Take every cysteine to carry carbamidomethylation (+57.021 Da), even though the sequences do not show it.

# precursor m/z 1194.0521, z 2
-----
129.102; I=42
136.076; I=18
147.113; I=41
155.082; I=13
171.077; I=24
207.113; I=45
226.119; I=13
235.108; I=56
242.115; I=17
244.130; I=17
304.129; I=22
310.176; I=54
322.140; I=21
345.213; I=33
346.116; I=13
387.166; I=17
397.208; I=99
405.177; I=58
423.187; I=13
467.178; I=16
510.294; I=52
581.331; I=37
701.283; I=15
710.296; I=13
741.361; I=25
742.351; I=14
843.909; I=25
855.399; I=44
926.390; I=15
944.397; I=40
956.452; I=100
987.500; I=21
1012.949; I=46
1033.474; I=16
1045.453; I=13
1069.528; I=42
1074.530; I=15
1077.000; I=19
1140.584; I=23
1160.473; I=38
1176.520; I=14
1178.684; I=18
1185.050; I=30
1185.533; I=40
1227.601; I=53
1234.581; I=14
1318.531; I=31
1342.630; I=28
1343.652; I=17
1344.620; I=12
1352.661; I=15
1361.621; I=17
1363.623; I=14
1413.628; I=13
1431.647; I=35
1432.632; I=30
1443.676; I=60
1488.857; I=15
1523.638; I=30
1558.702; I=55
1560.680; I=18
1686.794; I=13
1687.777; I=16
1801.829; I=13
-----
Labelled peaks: 147.113 y1 +K, 310.176 y2 +Y, 397.208 y3 +S, 510.294 y4 +L, 581.331 y5 +A, 741.361 y6 +C, 855.399 y7 +N, 956.452 y8 +T, 1069.528 y9 +I, 1140.584 y10 +A, 1227.601 y11 +S, 1342.630 y12 +D, 1443.676 y13 +T, 1558.702 y14 +D, 1686.794 y15 +K, 843.909 y15++, 1801.829 y16 +D, 1033.474 y18++ +TY, 1077.000 y19++ +S, 235.108 b2 +SF, 322.140 b3 +S, 423.187 b4 +T, 701.283 b6 +YD, 944.397 b8 +KD, 1045.453 b9 +T, 1160.473 b10 +D, 1318.531 b12 +SA, 1431.647 b13 +I, 129.102 y1-H2O, 304.129 b3-H2O, 405.177 b4-H2O, 926.390 b8-H2O, 1413.628 b13-H2O, 207.113 a2, 1185.050 p-H2O++, 1185.533 p-NH3++, 244.130 internal-DK, 346.116 internal-NCA, 467.178 internal-STYD, 136.076 immonium Y
Top candidate: SFSTYDKDTDSAITNCALSYK
Certainty: 90%
Elemental formula: C102H155N25O39S
Monoisotopic mass: 2386.0635 Da
Mass error: +11.0 ppm
Share of listed intensity explained: 75%
Bond coverage: 19 of 20
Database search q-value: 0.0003
From protein: Tenascin (Tnc, Q80YX1)
Protein positions: 2030-2050
Neutral mass: 2386.090 Da
Residues the ladder does not order: S1-F2

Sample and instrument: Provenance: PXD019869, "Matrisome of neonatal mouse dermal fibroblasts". The sample under study is from Mus musculus. Fibroblast-derived ECM decellularized (Triton X-100, ammonium hydroxide), solubilized in 8 M urea/DTT, deglycosylated, Lys-C/trypsin digested; nanoLC C18 120-min gradient, Orbitrap Velos Pro, data-dependent top-10 HCD. Conditions of this sample: material: extracellular matrix deposited by neonatal dermal fibroblasts; genotype: wild type; extract: decellularized matrix, urea solubilized, deglycosylated, Lys-C/trypsin digest. Proteolysis: trypsin. Instrument = LTQ Orbitrap Velos.